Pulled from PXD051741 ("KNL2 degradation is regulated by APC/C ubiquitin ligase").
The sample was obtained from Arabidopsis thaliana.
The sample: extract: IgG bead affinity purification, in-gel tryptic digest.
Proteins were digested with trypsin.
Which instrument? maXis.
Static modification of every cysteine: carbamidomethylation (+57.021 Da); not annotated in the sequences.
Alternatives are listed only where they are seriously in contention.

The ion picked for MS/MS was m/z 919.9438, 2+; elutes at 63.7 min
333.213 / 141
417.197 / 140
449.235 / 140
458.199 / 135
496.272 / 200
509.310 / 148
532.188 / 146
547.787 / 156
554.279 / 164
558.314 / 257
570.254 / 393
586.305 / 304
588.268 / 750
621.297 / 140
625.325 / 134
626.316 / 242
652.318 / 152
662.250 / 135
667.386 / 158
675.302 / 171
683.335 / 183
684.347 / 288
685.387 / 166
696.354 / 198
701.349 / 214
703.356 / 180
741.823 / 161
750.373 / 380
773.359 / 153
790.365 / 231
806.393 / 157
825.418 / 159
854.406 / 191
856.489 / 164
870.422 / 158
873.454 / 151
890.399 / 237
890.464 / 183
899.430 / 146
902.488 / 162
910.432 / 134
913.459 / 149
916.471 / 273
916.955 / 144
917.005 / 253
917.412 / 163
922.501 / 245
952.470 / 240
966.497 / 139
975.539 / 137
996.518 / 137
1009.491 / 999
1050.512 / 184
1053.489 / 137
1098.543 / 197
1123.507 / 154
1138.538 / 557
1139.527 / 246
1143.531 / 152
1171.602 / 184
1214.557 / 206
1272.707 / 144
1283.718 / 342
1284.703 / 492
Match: [Gln->pyro-Glu]-QIFDTLEGQQAEYSVK
Reliability: 0.99
Modifications: cyclisation to pyroglutamate on the N-terminus | Formula: C82H123N19O29 | Explained intensity: 34% | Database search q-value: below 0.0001 | Precursor neutral mass: 1837.873 Da | Stretches of unproven order: Q1-T5, S14-K16
Identified fragments: y3 (333.213), y4 (496.272), y5 (625.325), y6 (696.354), y8 (952.470), y9 (1009.491), y10 (1138.538), y11 2+ (626.316), b5 (588.268), b6 (701.349), b10 (1143.531), b11 (1214.557), y7-H2O (806.393), b5-H2O (570.254), b6-H2O (683.335)